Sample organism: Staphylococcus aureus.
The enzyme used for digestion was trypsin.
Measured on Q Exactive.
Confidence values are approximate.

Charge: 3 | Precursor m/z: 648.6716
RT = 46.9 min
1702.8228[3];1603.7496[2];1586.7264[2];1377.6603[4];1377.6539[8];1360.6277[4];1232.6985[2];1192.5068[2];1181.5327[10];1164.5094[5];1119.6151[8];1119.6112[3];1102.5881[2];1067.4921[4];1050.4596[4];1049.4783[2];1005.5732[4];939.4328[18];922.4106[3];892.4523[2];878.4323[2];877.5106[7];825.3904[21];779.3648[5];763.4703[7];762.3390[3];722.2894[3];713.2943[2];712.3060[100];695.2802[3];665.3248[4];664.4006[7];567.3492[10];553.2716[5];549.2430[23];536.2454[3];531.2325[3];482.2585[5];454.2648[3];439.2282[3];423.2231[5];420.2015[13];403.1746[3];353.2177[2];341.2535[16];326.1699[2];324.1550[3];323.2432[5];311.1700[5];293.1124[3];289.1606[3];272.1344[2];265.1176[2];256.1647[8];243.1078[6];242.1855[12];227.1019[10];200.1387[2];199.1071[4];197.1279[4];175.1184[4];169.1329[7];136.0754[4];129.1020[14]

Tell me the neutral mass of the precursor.
Mass (neutral) 1942.993 Da, computed as (m/z − 1.00728) × 3.

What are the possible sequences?
LKVPEPVNQNIYEMNR - secure, 98%

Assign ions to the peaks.
Y immonium 136.0754
internal VP-CO 169.1329
y1 175.1184
internal VP 197.1279
internal PE-CO 199.1071
internal PE 227.1019
b2 242.1855
internal NQ 243.1078
internal YE-CO 265.1176
y2-NH3 272.1344
y2 289.1606
internal YE 293.1124
internal PVN 311.1700
b3-H2O 323.2432
internal PEP 324.1550
internal VPE 326.1699
b3 341.2535
y3-NH3 403.1746
y3 420.2015
internal VPEP 423.2231
internal PVNQ 439.2282
internal KVPE 454.2648
y4-H2O 531.2325
y4 549.2430
internal PVNQN 553.2716
b5 567.3492
b6 664.4006
internal PEPVNQ 665.3248
y5-NH3 695.2802
y5 712.3060
b7 763.4703
y6 825.3904
b8 877.5106
y7-NH3 922.4106
y7 939.4328
b9 1005.5732
y8-H2O 1049.4783
y8-NH3 1050.4596
y8 1067.4921
b10-NH3 1102.5881
b10 1119.6151
y9-NH3 1164.5094
y9 1181.5327
b11 1232.6985
y11-NH3 1360.6277
y11 1377.6603
y13-NH3 1586.7264
y13 1603.7496
y14 1702.8228